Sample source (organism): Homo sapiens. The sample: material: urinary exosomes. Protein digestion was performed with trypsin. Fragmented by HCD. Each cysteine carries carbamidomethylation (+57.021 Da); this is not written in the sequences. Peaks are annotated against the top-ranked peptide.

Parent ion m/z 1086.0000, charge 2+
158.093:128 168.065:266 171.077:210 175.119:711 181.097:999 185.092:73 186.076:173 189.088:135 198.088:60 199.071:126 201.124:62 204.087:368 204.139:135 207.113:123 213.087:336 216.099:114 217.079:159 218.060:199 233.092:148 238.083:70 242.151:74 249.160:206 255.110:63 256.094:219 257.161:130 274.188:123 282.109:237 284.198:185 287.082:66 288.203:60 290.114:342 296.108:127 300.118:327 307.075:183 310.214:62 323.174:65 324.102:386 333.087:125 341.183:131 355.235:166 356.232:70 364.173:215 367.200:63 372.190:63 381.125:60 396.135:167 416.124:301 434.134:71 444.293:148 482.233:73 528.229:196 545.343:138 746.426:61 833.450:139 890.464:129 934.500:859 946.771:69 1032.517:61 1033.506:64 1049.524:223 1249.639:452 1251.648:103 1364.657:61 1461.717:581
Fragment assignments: y1-17 = 158.093 | y1 = 175.119 | y2-17 = 257.161 | y2 = 274.188 | internal PDS-18 = 282.109 | a2 = 296.108 | internal PDS = 300.118 | b2 = 324.102 | internal CGN[+0.9840] = 333.087 | y3-17 = 356.232 | b3 = 381.125 | internal CGN[+0.9840]T = 434.134 | y4 = 444.293 | internal PDSID = 528.229 | y5 = 545.343 | y7 = 746.426 | y8 = 833.450 | y9 = 934.500 | y10 = 1049.524 | y12 = 1249.639 | y13 = 1364.657 | y14 = 1461.717
Match: YCGN[+0.9840]TIPDSIDTSSNTAVVR (confidence 0.98)
PTMs: deamidation on N4 | Molecular formula: C89H143N25O36S | Monoisotopic mass: 2169.9848 Da | Cleavages seen: 13 of 19 | Species: Homo sapiens | Residues the ladder does not order: Y1-C2, N4-I6, S9-I10, S14-N15, A17-V18